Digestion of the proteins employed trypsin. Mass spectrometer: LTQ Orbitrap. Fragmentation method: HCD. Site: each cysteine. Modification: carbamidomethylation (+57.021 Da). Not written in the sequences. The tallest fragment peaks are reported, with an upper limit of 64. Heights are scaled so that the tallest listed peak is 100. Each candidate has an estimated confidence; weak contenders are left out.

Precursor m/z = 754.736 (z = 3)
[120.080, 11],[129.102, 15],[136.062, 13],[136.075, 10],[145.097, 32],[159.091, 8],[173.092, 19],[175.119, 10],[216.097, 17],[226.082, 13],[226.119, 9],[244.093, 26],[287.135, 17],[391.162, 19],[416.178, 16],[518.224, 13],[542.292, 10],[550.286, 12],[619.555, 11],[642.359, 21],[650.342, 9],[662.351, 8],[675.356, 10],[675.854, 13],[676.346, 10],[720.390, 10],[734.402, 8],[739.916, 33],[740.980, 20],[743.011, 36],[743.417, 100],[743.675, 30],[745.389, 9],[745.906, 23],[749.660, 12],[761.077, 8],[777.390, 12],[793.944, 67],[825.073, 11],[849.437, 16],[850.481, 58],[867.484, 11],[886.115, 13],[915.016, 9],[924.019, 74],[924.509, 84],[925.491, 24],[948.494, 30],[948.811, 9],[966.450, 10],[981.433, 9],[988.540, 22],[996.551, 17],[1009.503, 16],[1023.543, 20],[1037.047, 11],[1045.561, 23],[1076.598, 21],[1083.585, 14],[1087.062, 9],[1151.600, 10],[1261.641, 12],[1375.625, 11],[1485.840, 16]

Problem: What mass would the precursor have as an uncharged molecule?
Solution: Take the m/z, subtract 1.00728, multiply what remains by 3, and you get 2261.186 Da.

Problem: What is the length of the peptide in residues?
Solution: The peptide is 22 residues long.

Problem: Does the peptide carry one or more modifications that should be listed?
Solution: No, none to report.

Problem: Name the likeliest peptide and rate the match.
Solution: TANEFLTPQAIKVEAVSGTSAK
Match probability: 99%

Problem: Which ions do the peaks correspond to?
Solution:
550.286 → y6
720.390 → y8
849.437 → y9
948.494 → y10
1076.598 → y11
1485.840 → y15
743.417 → y15(2+)
793.944 → y16(2+)
850.481 → y17(2+)
924.019 → y18(2+)
988.540 → y19(2+)
1045.561 → y20(2+)
173.092 → b2
287.135 → b3
416.178 → b4
777.390 → b7
129.102 → y1-H2O
915.016 → y18-H2O(2+)
1037.047 → y20-NH3(2+)
145.097 → a2
216.097 → int NE-CO
226.082 → int NE-H2O
226.119 → int PQ
244.093 → int NE
391.162 → int NEF
120.080 → F immonium

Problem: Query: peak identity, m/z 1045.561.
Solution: m/z 1045.561: y20(2+), the last 20 residues (NEFLTPQAIKVEAVSGTSAK), charge 2+.

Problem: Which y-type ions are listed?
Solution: y6, y8, y9, y10, y11, y15, y16, y17, y18, y19 and y20.